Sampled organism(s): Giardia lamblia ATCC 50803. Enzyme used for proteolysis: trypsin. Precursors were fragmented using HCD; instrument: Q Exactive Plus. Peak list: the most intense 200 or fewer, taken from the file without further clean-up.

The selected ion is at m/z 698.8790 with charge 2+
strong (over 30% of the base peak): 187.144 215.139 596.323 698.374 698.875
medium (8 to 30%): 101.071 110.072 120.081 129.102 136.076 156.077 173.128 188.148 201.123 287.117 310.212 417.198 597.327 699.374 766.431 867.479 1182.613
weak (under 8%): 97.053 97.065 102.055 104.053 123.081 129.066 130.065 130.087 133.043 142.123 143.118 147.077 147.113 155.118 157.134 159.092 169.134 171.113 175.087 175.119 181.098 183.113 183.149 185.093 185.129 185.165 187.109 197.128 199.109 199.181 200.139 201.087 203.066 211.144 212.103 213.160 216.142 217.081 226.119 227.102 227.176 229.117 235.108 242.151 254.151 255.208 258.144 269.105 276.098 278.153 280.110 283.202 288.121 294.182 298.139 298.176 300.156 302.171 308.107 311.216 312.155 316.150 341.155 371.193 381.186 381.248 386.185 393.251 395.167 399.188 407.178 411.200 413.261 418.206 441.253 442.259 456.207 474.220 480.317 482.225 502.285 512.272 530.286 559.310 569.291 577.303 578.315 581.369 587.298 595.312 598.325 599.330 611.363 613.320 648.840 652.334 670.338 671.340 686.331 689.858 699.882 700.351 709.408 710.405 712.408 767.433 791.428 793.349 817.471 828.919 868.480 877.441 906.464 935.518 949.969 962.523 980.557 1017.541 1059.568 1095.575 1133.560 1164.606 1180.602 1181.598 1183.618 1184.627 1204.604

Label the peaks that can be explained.
156.077 -> y1, 287.117 -> y2, 386.185 -> y3, 596.323 -> y5, 709.408 -> y6, 766.431 -> y7, 867.479 -> y8, 980.557 -> y9, 1095.575 -> y10, 1182.613 -> y11, 215.139 -> b2, 302.171 -> b3, 417.198 -> b4, 530.286 -> b5, 269.105 -> y2-H2O, 1164.606 -> y11-H2O, 197.128 -> b2-H2O, 399.188 -> b4-H2O, 512.272 -> b5-H2O, 613.320 -> b6-H2O, 670.338 -> b7-H2O, 187.144 -> a2, 502.285 -> a5, 698.875 -> prec^2+, 143.118 -> GI-CO internal, 171.113 -> GI internal, 173.128 -> IS-CO internal, 183.113 -> IS-H2O internal, 183.149 -> IP-CO internal, 185.165 -> LV-CO internal, 201.123 -> IS internal, 203.066 -> SD internal, 211.144 -> IP internal, 213.160 -> LV internal, 229.117 -> DL internal, 298.139 -> ISD-H2O internal, 310.212 -> PLV internal, 316.150 -> ISD internal, 381.248 -> GIPL internal, 441.253 -> PLVM internal, 104.053 -> imm M, 110.072 -> imm H, 188.148 -> a2 iso1, 216.142 -> b2 iso1, 288.121 -> y2 iso1, 311.216 -> PLV internal iso1, 442.259 -> PLVM internal iso1, 597.327 -> y5 iso1, 598.325 -> y5 iso2, 599.330 -> y5 iso3, 699.374 -> prec^2+ iso1, 699.882 -> prec^2+ iso2, 710.405 -> y6 iso1, 767.433 -> y7 iso1, 868.480 -> y8 iso1, 1183.618 -> y11 iso1, 1184.627 -> y11 iso2

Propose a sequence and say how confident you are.
TISDLTGIPLVMH 0.99

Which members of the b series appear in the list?
b2, b3, b4 and b5.

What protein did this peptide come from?
Fructose-bisphosphate aldolase (fba, A8B2U2, Giardia intestinalis), residues 198 to 210.

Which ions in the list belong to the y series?
y1, y2, y3, y5, y6, y7, y8, y9, y10 and y11.

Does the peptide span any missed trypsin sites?
Count: 0.